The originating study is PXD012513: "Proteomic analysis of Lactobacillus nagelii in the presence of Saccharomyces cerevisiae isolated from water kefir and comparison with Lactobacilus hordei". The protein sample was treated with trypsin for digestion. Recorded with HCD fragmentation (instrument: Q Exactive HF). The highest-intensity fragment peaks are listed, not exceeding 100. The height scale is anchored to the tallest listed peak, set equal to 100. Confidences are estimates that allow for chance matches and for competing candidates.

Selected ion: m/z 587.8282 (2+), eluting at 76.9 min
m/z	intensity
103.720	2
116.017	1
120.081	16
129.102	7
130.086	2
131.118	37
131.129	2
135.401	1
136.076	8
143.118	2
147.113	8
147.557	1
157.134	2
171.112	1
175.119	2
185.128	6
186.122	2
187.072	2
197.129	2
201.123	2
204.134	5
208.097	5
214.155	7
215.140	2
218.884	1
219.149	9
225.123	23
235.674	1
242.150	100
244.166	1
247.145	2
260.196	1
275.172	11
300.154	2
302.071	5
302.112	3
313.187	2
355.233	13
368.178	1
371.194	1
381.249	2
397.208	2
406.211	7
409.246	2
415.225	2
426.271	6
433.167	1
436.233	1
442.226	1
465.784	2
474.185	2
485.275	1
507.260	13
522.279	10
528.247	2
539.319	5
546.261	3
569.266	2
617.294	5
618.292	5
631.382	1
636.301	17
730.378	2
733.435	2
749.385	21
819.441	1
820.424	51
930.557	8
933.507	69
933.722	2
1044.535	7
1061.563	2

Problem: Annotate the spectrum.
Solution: y1 +K at 147.113 | y2 +G at 204.134 | y3 +A at 275.172 | y4 +M at 406.211 | y5 +T at 507.260 | y6 +E at 636.301 | y7 +I at 749.385 | y8 +A at 820.424 | y9 +I at 933.507 | y10 +Q at 1061.563 | b2 +LQ at 242.150 | b3 +I at 355.233 | b4 +A at 426.271 | y1-H2O at 129.102 | y1-NH3 at 130.086 | y2-H2O at 186.122 | y6-H2O at 618.292 | y10-NH3 at 1044.535 | y10-H2O(2+) at 522.279 | b2-NH3 at 225.123 | b4-NH3 at 409.246 | a2 at 214.155 | internal IA-CO at 157.134 | internal IA at 185.128 | internal QIA at 313.187

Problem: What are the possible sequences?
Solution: LQIAIETMAGK
Reliability: 0.99

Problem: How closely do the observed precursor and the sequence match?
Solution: From the calculated m/z, 587.8286, an error of -0.8 ppm follows.